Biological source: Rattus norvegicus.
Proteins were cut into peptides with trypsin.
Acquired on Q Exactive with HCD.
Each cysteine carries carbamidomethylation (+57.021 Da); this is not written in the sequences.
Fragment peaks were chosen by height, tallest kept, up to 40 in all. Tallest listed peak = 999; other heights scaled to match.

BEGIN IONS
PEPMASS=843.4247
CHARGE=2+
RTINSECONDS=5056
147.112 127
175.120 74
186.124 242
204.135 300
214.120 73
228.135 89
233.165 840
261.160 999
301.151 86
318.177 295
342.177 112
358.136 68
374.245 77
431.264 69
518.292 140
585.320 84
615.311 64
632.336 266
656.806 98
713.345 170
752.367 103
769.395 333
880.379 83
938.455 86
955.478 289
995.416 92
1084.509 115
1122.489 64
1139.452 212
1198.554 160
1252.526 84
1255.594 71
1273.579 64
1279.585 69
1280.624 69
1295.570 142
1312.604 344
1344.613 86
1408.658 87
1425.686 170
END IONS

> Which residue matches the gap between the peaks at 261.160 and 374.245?
A difference of 113.085 is observed; it matches leucine or isoleucine (L/I), residue mass 113.084.

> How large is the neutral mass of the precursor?
1684.835 Da [(m/z − 1.00728) × 2].

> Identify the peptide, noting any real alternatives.
1) IFINNEWHNSLNGK: confident

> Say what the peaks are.
y1+	147.112
y2-H2O+	186.124
y2+	204.135
internal IN	228.135
a2+	233.165
b2+	261.160
y3-NH3+	301.151
y3+	318.177
internal INN	342.177
internal NNE	358.136
b3+	374.245
y4+	431.264
y5+	518.292
y6-NH3+	615.311
y6+	632.336
y11++	656.806
y12++	713.345
y7-NH3+	752.367
y7+	769.395
y8-NH3+	938.455
y8+	955.478
y9+	1084.509
y10+	1198.554
b10+	1255.594
y11-NH3+	1295.570
y11+	1312.604
y12-NH3+	1408.658
y12+	1425.686

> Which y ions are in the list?
y1, y2, y3, y4, y5, y6, y7, y8, y9, y10, y11 and y12.

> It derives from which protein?
Aldehyde dehydrogenase, cytosolic 1 (Aldh1a7, P13601), residues 23 to 36.